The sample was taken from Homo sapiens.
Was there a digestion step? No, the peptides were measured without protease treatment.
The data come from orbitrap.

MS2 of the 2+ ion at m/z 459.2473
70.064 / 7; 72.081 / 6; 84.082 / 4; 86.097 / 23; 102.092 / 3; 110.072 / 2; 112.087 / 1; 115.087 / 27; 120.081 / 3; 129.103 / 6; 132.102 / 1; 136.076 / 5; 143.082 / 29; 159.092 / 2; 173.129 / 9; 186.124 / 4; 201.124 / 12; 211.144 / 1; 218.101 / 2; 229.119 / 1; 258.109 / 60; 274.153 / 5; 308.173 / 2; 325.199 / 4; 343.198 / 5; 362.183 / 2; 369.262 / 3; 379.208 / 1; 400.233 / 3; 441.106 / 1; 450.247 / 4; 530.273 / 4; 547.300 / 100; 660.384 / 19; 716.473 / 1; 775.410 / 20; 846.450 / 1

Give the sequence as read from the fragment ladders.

Precursor: m/z 459.2473; charge: 2+; neutral mass: 916.480 Da.

y series, C-terminal residue first, counted from water plus a proton (19.018):
y 379.208: +360.190 = a gap that this step does not resolve
y 450.247: +71.039 = A
y 547.300: +97.053 = P
y 660.384: +113.084 = L/I
y 775.410: +115.026 = D
y 846.450: +71.040 = A
Spacing between the final y ion and MH+: 71.04 = A

b series read N-terminus first; origin at a proton (1.007):
b2 143.082: +142.075 = perhaps A + A
b3 258.109: +115.027 = D

Reading, N- to C-terminus: AADLPA[360.190 Da] (unresolved stretches are given as masses). Each L may be isoleucine.

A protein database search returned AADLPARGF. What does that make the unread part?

RGF weighs 360.191, for the gap of 360.190.
Peptide mass: 916.477 Da (calculated).

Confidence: 99%
Annotated peaks: [(379.208, "y(3)"), (450.247, "y(4)"), (547.300, "y(5)"), (274.153, "y(5)++"), (660.384, "y(6)"), (775.410, "y(7)"), (846.450, "y(8)"), (143.082, "b(2)"), (258.109, "b(3)"), (362.183, "y(3)-NH3"), (530.273, "y(5)-NH3"), (115.087, "a(2)"), (201.124, "int(DL-CO)"), (211.144, "int(LP)"), (229.119, "int(DL)"), (325.199, "int(PAR)"), (70.064, "immonium P"), (86.097, "immonium L/I"), (112.087, "immonium R-NH3"), (120.081, "immonium F")]